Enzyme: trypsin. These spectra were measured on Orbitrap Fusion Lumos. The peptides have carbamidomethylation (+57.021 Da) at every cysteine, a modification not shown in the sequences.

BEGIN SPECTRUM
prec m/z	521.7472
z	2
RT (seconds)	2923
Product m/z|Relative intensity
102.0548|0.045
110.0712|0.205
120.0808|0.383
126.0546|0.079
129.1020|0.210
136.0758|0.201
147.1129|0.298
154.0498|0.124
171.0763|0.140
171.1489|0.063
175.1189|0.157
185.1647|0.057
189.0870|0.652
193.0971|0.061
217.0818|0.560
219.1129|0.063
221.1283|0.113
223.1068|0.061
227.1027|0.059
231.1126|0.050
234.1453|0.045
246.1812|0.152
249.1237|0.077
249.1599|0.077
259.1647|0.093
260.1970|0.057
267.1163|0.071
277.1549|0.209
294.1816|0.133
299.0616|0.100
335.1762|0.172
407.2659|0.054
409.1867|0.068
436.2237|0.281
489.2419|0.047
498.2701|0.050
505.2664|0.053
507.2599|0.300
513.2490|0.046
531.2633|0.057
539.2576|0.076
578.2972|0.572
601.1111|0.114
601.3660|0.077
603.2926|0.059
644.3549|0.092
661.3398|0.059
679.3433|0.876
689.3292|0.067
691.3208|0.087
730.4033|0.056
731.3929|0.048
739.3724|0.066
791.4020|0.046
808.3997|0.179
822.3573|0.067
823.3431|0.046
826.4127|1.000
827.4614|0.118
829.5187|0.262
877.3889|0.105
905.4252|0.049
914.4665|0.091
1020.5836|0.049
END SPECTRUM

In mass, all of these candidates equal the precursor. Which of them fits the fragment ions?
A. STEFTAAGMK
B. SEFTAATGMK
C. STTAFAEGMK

Option B: SEFTAATGMK. Matching the b and y ions to the spectrum gives 4 for A, 8 for B and 3 for C.

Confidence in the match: 99%
Peak annotations:
y8 826.4127
y7 679.3433
a2 189.0870
y6 578.2972
b2 217.0818
immonium F 120.0808
y5 507.2599
y1 147.1129
y4 436.2237
y1-H2O 129.1020
y8-H2O 808.3997
y3 335.1762
int(FT-CO) 221.1283
int(FT) 249.1237
y7-H2O 661.3398
int(FT-H2O) 231.1126
immonium E 102.0548